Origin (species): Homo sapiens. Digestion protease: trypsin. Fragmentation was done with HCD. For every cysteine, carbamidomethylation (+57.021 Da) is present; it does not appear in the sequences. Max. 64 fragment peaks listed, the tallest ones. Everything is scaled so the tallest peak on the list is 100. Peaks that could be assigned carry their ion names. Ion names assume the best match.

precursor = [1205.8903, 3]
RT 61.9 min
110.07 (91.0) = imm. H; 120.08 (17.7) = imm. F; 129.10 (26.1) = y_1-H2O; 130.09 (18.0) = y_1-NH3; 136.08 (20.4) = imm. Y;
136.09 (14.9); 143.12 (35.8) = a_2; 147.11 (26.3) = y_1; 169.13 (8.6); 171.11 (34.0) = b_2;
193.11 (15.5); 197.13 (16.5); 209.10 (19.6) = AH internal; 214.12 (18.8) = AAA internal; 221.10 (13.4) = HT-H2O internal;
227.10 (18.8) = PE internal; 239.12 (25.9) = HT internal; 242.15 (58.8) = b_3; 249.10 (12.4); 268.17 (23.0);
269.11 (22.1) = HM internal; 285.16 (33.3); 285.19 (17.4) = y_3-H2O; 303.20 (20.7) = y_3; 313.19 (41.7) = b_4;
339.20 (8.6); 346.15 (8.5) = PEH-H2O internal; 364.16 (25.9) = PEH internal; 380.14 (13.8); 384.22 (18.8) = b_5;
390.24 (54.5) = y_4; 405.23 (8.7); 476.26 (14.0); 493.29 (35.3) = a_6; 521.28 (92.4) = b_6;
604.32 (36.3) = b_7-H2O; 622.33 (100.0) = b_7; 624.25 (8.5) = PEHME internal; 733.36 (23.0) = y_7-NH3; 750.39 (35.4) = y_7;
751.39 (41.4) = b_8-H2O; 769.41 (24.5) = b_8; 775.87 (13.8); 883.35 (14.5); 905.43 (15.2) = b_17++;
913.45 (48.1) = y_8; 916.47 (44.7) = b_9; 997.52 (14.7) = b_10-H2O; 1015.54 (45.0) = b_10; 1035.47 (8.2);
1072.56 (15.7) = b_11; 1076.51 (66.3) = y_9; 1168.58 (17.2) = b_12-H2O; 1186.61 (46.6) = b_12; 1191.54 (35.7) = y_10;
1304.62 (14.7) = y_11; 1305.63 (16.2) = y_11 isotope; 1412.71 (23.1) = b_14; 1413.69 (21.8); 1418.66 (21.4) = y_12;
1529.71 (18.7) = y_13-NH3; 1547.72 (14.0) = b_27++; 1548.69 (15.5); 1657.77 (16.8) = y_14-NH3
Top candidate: AVAAAHTFFVGNPEHMEMQQNLDYYQTMSGVK picked at isotope +1 [medium, 65%]; AVAAAHTFFVGNPEHMEMQ(+0.98)QNLDYYQTMSGVK [very low, 10%]; AVAAAHTFFVGNPEHMEMQQ(+0.98)NLDYYQTMSGVK [very low, 10%]; none of these [very low, 15%]
From protein: Prolyl 3-hydroxylase 1 (P3H1, Q32P28)
Residues: 162-193
Precursor neutral mass: 3614.649 Da (M+1 peak)